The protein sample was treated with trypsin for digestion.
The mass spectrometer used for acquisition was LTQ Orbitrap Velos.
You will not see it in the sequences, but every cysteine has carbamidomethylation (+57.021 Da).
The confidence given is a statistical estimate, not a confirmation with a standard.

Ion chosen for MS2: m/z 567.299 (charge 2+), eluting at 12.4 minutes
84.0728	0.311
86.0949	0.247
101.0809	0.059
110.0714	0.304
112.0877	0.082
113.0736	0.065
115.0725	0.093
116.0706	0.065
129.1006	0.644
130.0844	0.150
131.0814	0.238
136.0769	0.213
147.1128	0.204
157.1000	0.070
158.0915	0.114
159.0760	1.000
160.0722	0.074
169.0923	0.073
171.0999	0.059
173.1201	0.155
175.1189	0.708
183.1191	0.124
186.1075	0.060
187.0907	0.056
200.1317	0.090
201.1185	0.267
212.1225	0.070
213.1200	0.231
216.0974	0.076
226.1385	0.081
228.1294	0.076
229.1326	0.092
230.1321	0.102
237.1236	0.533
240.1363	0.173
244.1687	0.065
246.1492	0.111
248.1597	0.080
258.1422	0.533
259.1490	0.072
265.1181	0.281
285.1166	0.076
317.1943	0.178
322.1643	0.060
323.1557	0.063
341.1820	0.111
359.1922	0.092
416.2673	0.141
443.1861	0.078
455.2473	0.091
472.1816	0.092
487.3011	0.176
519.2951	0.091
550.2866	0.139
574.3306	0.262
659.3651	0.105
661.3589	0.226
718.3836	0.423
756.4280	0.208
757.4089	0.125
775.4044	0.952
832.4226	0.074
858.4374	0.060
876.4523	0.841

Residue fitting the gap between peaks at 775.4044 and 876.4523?
The interval measures 101.0479 and matches threonine (T), residue mass 101.0477.

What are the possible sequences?
1) TGVTGGSSAVAAR (prob. 0.99)

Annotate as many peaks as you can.
R-17 immonium (112.0877); a2 (131.0814); y1-17 (158.0915); b2 (159.0760); y1 (175.1189); int TGG (216.0974); y2-17 (229.1326); b3-18 (240.1363); b3 (258.1422); y3 (317.1943); b4-18 (341.1820); b4 (359.1922); y5 (487.3011); y6 (574.3306); y7 (661.3589); y8 (718.3836); y9 (775.4044); y10-18 (858.4374); y10 (876.4523)

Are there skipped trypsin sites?
None present.

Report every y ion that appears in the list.
y1, y3, y5, y6, y7, y8, y9 and y10.